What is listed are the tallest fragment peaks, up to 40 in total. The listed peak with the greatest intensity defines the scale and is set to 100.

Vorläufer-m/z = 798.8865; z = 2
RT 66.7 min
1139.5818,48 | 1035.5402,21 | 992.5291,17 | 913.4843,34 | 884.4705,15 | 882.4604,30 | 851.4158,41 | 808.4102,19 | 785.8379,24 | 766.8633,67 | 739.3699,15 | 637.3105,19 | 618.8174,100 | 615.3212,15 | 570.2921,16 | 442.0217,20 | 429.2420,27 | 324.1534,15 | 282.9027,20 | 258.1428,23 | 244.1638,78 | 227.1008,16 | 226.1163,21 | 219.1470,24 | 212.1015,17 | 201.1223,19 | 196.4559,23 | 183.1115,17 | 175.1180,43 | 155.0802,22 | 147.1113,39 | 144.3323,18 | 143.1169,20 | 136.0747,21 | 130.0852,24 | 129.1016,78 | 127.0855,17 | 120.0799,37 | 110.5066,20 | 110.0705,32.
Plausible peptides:
1) ESSGPPEGQLWGQPK, probability 0.99
Mods: none
Theoretical neutral mass: 1595.7580 Da
Bonds covered: 7 of 14
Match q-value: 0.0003
Protein match: Nipped-B protein (NIPBL, A0A671VCF3)
Protein positions: 691-705
Protein's organism: Sparus aurata
Peaks accounted for: 129.10 = y1-H2O; 130.09 = y1-NH3; 147.11 = y1; 244.16 = y2; 324.15 = PPE internal; 429.24 = y4; 570.29 = y10++; 615.32 = y5; 618.82 = y11++; 913.48 = y8; 1139.58 = y10

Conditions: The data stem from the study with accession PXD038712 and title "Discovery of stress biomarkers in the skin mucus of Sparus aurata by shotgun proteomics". The sample was obtained from Sparus aurata. Experimental condition: material: skin mucus; treatment: hypoxia. Proteolytic enzyme: trypsin. Which instrument? Q Exactive.